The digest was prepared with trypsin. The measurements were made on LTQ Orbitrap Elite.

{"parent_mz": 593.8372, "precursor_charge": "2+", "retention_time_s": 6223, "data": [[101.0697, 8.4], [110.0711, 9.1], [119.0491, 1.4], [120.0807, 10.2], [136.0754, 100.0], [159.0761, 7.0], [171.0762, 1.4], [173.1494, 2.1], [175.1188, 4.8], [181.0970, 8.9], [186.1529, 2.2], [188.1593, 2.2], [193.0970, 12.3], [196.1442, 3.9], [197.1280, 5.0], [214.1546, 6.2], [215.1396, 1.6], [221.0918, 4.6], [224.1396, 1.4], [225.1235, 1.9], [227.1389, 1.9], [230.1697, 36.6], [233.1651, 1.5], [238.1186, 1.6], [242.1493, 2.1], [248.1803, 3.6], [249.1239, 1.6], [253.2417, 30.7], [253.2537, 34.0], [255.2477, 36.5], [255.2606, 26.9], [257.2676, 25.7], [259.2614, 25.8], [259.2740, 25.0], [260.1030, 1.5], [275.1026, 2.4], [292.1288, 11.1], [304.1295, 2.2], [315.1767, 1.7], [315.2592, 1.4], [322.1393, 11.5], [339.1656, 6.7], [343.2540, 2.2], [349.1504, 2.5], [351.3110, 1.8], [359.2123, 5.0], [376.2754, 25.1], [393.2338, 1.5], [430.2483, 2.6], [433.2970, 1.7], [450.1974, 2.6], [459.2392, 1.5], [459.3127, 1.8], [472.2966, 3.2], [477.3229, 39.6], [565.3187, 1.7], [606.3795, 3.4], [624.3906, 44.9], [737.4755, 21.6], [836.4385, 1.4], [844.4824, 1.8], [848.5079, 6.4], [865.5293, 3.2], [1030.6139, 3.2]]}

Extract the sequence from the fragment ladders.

Since the precursor at m/z 593.8372 has charge 2+, its neutral mass is 1185.660 Da.

y series, read from the C-terminus, starting from water plus a proton (19.018):
y1 376.2754: +357.2576 = K(+229.16)
y2 477.3229: +101.0475 = T
y3 624.3906: +147.0677 = F
y4 737.4755: +113.0849 = L/I
y5 865.5293: +128.0538 = Q
The last y ion falls 321.14 short of MH+, which corresponds to an unresolved gap

Take a proton (1.007) as the start and read the b series from the N-terminus:
b2 159.0761: +158.0688 = a gap consistent with A + S, or G + T
b3 322.1393: +163.0632 = Y
b4 450.1974: +128.0581 = Q

These steps get as far as [gap 158.0688]YQLFTK(+229.16), leaving the gaps open. L = Leu or Ile.

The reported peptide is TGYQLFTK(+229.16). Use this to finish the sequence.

Gap 158.0688 -> TG (158.069)
Calculated mass 1185.660 Da; observed 1185.660 Da.

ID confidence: 0.99
What each peak is:
376.2754: y1 +K(+229.16)
477.3229: y2 +T
624.3906: y3 +F
737.4755: y4 +L
865.5293: y5 +Q
159.0761: b2 +TG
322.1393: b3 +Y
450.1974: b4 +Q
459.3127: y2-H2O
606.3795: y3-H2O
848.5079: y5-NH3
304.1295: b3-H2O
193.0970: internal GY-CO
214.1546: internal QL-CO
221.0918: internal GY
242.1493: internal QL
249.1239: internal FT
292.1288: internal YQ
349.1504: internal GYQ
101.0697: imm. Q
120.0807: imm. F
136.0754: imm. Y
230.1697: cleaved tag